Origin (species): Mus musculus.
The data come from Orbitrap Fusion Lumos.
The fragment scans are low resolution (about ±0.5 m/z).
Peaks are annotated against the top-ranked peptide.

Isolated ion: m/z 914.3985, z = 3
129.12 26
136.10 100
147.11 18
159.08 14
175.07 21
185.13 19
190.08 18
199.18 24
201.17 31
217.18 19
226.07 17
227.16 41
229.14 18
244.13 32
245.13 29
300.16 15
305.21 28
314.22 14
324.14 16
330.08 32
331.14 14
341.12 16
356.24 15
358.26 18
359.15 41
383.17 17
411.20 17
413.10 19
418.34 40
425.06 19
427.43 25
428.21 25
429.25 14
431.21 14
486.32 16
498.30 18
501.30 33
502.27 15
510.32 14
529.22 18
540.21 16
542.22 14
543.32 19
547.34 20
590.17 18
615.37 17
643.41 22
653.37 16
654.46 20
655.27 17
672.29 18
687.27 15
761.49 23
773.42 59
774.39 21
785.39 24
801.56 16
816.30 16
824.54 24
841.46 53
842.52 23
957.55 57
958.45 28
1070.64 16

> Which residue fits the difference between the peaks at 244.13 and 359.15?
Gap: 115.02 | Match: aspartate (D) | Residue mass: 115.03

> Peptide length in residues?
24 amino acid residues.

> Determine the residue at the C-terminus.
The residue is lysine (K).

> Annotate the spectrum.
* 147.11 = y1
* 305.21 = y3
* 418.34 = y4
* 547.34 = y5
* 773.42 = y7
* 244.13 = b2
* 359.15 = b3
* 543.32 = b5
* 672.29 = b6
* 785.39 = b7
* 129.12 = y1-H2O
* 957.55 = y9-H3PO4
* 1070.64 = y10-H3PO4
* 226.07 = b2-H2O
* 341.12 = b3-H2O
* 774.39 = y7 13C
* 958.45 = y9-H3PO4 13C

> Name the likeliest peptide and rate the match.
NEDLAELLNGMDEELDS[+79.9663]PEELGTK
ID confidence: 99%